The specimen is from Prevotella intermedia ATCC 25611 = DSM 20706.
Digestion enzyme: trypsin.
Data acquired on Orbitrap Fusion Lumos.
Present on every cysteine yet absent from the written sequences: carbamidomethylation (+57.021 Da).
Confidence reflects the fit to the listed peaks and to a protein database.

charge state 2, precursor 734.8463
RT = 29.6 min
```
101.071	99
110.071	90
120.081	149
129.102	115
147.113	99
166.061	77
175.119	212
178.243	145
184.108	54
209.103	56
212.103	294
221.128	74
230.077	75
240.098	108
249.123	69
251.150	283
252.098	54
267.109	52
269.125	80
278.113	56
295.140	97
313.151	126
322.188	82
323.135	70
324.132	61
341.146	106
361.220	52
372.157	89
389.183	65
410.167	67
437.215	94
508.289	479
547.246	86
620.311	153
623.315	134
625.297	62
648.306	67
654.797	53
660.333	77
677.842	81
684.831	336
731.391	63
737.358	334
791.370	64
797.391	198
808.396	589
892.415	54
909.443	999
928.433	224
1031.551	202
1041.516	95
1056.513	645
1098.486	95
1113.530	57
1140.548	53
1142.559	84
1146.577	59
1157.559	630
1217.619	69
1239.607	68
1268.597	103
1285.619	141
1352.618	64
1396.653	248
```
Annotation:
110.071	immonium H
175.119	y1
230.077	b2
410.167	b4-H2O
547.246	y4
620.311	y10 2+
660.333	y5
797.391	y6
928.433	y7
1041.516	y8
1142.559	y9
1239.607	y10
Candidate peptides:
#1 DNPTIMHLNEER, probability 0.90
Modified residues: none; Elemental formula: C60H97N19O22S; Explained intensity: 15%; Precursor neutral mass: 1467.678 Da
Probable co-eluting peptide: LHADPAFQAQLEK (2+), giving y1 147.113, b2 251.150, b3 322.188, b4 437.215, y9 1031.551, y10 1146.577, y11 1217.619